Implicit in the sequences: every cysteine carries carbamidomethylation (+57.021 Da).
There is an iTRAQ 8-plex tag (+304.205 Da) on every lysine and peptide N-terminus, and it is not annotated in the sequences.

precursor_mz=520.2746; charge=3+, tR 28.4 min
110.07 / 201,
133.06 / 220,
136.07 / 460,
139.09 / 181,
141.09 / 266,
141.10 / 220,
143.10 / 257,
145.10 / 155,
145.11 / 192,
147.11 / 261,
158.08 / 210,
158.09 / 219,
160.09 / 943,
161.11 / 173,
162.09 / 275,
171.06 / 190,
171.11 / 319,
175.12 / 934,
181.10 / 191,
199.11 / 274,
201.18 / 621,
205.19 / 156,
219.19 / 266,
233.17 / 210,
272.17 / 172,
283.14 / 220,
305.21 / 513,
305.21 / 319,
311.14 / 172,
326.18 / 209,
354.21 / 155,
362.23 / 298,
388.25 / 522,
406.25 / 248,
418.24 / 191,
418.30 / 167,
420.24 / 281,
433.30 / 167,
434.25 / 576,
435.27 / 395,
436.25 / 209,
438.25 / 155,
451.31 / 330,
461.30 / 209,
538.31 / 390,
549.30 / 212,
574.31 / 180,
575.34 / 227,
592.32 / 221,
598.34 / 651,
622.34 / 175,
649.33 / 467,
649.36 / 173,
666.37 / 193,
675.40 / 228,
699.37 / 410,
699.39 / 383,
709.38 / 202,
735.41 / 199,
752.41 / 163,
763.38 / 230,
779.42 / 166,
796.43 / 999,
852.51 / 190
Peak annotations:
  175.12 y1
  435.27 y3
  598.34 y4
  699.39 y5
  796.43 y6
  649.36 b3
  763.38 b4
  158.09 y1-NH3
  779.42 y6-NH3
  136.07 immonium Y
  305.21 intact tag
Top hit: TDQNPTYFLR
Assignment confidence: firm, 99%
Mods: only the fixed ones
Backbone bonds with an ion: 6 of 9
Protein: 5'-nucleotidase domain-containing protein 3 (Nt5dc3, Q3UHB1)
Position in protein: 480-489
Order not fixed by the main ion series: T1-Q3, F8-L9

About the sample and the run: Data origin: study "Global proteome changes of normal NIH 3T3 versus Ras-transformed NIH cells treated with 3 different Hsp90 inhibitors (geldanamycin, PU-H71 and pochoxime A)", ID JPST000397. Organism of origin: Mus musculus. Experimental condition: material: cultured fibroblast cells; time: 24 h treatment; medium: DMEM with 10% fetal bovine serum; mixed in run: normal NIH-3T3 and Ras-transformed NIH-3T3 cells treated with vehicle (DMSO), geldanamycin, PU-H71 or pochoxime A. The protease here was trypsin. Analysis was carried out on TripleTOF 5600.